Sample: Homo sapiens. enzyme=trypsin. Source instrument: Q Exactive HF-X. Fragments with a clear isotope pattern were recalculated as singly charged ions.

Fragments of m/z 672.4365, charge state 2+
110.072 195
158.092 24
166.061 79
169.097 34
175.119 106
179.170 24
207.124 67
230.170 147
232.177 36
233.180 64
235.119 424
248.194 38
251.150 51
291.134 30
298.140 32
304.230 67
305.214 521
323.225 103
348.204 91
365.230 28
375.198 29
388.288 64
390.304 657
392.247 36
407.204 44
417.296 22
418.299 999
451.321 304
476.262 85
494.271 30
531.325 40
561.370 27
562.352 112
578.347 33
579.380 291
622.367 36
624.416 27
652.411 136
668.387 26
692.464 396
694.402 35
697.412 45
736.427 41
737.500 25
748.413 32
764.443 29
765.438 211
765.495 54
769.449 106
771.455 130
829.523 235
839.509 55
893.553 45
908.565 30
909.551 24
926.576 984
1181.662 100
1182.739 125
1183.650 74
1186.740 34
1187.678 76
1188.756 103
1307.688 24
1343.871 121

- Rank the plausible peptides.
  (+304.21)-IPHLAGK(+304.21) [90%]

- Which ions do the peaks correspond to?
  110.072 imm H | 207.124 int PH-CO | 235.119 int PH | 251.150 int HL | 305.214 intact tag | 348.204 int PHL | 390.304 a1 | 418.299 b1 | 451.321 y1 | 476.262 int PHLAG | 561.370 y3-H2O | 562.352 y3-NH3 | 579.380 y3 | 624.416 a3 | 652.411 b3 | 692.464 y4 | 737.500 a4 | 765.495 b4 | 829.523 y5 | 893.553 b6 | 909.551 y6-NH3 | 926.576 y6 | 1343.871 p

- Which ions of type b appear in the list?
  b1, b3, b4 and b6.

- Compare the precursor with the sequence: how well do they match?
  Theoretical m/z 672.4364; mass error +0.2 ppm.

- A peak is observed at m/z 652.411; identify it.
  The ion at m/z 652.411 is b3, corresponding to the first 3 residues (IPH), charge 1+.